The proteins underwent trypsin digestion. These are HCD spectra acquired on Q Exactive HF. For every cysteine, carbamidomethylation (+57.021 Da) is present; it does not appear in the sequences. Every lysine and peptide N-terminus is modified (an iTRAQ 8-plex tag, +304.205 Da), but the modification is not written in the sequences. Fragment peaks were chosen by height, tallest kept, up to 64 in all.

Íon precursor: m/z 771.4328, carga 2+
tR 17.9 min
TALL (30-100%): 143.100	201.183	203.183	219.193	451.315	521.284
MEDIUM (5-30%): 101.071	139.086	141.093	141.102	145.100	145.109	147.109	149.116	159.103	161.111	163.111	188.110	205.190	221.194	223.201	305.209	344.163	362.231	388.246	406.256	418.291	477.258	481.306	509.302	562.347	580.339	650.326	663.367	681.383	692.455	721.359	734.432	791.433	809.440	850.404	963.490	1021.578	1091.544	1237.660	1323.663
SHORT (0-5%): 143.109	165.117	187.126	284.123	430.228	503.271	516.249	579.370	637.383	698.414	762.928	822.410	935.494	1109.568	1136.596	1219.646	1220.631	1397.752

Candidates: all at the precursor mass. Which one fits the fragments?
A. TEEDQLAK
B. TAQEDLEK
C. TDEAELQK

C (TDEAELQK).

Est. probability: 0.99
Fragment assignments: immonium Q = 101.07, whole tag = 305.21, b1+ = 406.26, y1+ = 451.32, b2-H2O+ = 503.27, b2+ = 521.28, y2-NH3+ = 562.35, y2+ = 579.37, b3+ = 650.33, y3+ = 692.46, b4+ = 721.36, a5+ = 822.41, b5+ = 850.40, a6+ = 935.49, b6+ = 963.49, y6+ = 1021.58, b7+ = 1091.54, y7+ = 1136.60